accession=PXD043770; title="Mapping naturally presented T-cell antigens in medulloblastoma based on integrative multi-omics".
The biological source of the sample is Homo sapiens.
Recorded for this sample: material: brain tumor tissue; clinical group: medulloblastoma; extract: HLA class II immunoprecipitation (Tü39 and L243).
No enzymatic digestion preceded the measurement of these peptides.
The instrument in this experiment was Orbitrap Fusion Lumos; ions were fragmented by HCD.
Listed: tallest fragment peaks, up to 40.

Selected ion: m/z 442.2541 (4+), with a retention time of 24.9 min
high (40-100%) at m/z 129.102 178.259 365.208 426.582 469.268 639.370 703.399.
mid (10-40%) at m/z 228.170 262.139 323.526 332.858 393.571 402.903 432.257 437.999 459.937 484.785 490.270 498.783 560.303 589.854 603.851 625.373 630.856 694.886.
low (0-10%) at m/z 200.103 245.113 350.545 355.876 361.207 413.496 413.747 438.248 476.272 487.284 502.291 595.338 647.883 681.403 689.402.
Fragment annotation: 262.139 y2 | 361.207 y3 | 560.303 y5 | 498.783 b8(2+) | 332.858 b8(3+) | 365.208 b9(3+) | 603.851 b10(2+) | 402.903 b10(3+) | 639.370 b11(2+) | 426.582 b11(3+) | 703.399 b12(2+) | 469.268 b12(3+) | 502.291 b13(3+) | 245.113 y2-NH3 | 432.257 b3-H2O | 595.338 b10-NH3(2+) | 630.856 b11-NH3(2+) | 694.886 b12-NH3(2+) | 437.999 prec-NH3(4+) | 200.103 internal AQ | 228.170 internal VK | 438.248 prec-NH3(4+)+i
Putative peptide: RRHGRAYVPIAQVKD
Assignment confidence: very likely, 90%
Other contenders: -
PTMs: none | Precursor error: +0.7 ppm | Bond coverage: 6 of 14 | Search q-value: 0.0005 | Source protein: Transmembrane glycoprotein NMB (GPNMB, Q14956) | Protein positions: 214-228 | Taxon: Homo sapiens